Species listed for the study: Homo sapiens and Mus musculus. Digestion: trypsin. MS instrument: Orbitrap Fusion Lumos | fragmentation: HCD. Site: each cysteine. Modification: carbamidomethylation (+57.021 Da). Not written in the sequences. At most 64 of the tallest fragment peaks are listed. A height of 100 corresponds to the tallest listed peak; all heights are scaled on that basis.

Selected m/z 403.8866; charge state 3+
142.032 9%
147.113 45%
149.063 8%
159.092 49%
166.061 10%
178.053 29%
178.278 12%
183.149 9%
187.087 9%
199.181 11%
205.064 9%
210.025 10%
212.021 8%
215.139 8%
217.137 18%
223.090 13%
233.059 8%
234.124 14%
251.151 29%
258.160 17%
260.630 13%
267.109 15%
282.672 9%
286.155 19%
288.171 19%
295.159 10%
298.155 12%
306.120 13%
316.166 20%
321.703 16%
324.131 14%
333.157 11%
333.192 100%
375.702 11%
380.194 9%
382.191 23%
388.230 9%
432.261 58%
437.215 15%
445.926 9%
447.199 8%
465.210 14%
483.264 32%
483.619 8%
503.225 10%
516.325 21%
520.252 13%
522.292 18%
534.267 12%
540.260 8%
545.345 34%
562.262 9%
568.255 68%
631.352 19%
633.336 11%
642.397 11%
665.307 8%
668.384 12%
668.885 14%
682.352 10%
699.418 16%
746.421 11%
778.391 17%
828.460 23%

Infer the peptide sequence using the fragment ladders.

The 3+ precursor ion, m/z 403.8866, has neutral mass 1208.638 Da.

y ladder (C-terminus first), start = water + proton (19.018):
y1 147.113: +128.095 = K
y2 333.192: +186.079 = W
y3 432.261: +99.069 = V
y4 545.345: +113.084 = L/I
y5 642.397: +97.052 = P
y6 699.418: +57.021 = G
y7 828.460: +129.042 = E
Last y ion to MH+: 381.19 = a gap of unknown composition

In the b series, reading runs from the N-terminus and begins at a proton (1.007):
b? 382.191: +381.184 = a gap of unknown composition
b? 568.255: +186.064 = a gap consistent with W, or A + D, or E + G
b? 665.307: +97.052 = P
b? 778.391: +113.084 = L/I
(MH+ - H2O) less the final b ion: 413.24 = a gap of unknown composition

Putting the steps together: [gap 381.184]EGPLVWK. This is not a full sequence. Each L may be isoleucine.

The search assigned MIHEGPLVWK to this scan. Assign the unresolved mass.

381.184: MIH, 381.183 by calculation
Its calculated mass is 1208.638 Da, and the precursor gives 1208.638.

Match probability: 99%
Assigned peaks: 147.113: y1; 333.192: y2; 432.261: y3; 545.345: y4; 642.397: y5; 321.703: y5++; 699.418: y6; 828.460: y7; 483.264: y8++; 382.191: b3; 568.255: b5; 665.307: b6; 333.157: b6++; 778.391: b7; 316.166: y2-NH3; 217.137: a2; 540.260: a5; 251.151: internal IH; 258.160: internal VW-CO; 267.109: internal HE; 286.155: internal VW; 306.120: internal HEG-H2O; 324.131: internal HEG; 380.194: internal IHE; 437.215: internal IHEG; 159.092: immonium W